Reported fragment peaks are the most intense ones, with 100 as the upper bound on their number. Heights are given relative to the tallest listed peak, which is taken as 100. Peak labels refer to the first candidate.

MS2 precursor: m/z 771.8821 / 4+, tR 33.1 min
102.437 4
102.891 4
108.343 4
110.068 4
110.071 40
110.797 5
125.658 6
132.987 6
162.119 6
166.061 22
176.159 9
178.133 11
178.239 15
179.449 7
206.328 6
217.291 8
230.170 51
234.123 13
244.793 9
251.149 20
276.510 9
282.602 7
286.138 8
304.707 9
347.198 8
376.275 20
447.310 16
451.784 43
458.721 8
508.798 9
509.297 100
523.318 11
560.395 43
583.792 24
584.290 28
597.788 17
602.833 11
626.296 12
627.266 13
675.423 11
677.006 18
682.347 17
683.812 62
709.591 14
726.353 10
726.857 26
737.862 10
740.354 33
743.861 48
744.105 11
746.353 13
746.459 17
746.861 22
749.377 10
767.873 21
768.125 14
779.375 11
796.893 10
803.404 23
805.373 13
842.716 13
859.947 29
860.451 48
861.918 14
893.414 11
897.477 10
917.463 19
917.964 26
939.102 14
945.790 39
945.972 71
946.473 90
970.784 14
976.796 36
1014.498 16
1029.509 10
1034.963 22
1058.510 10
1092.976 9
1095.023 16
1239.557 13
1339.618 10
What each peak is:
ion	m/z
imm(H)	110.071
tag ion	230.170
b2	251.149
int GDL	286.138
b3^2+	304.707
y1	376.275
y2	447.310
y6^2+	451.784
y7^2+	509.297
y3	560.395
b7^2+	597.788
b8^2+	626.296
y4	675.423
y10^2+	682.347
b9^2+	683.812
y11-H2O^2+	737.862
b10^2+	740.354
y5	746.459
y11^2+	746.861
b11^2+	796.893
y12^2+	803.404
y13^2+	859.947
y13^2+ isotope	860.451
b5	897.477
y14^2+	917.463
y14^2+ isotope	917.964
y15^2+	945.972
y15^2+ isotope	946.473
y16^2+	1014.498
Candidates: {"IHK[+229.1629]EC[+57.0215]C[+57.0215]HGDLLEC[+57.0215]ADDRADLAK[+229.1629]": "high"}
Modifications: a TMT 6/10/11-plex tag on K3, carbamidomethylation on C5, carbamidomethylation on C6, carbamidomethylation on C13 and a TMT 6/10/11-plex tag on K22
Formula: C122[13C]8H212N36[15N]2O42S3
Theoretical neutral mass: 3083.4993 Da
Precursor error: +0.0 ppm
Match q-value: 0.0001
Organism: Felis catus
Order not fixed by the main ion series: I1-H2, E4-C5, C13-D15

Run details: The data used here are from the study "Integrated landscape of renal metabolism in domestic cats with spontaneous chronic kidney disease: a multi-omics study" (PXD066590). The sample material stems from Felis catus. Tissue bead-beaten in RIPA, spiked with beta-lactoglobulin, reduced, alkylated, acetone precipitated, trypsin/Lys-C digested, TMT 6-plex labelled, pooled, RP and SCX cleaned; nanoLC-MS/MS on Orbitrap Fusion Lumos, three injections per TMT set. Protease used: trypsin. Data acquired on Orbitrap Fusion Lumos.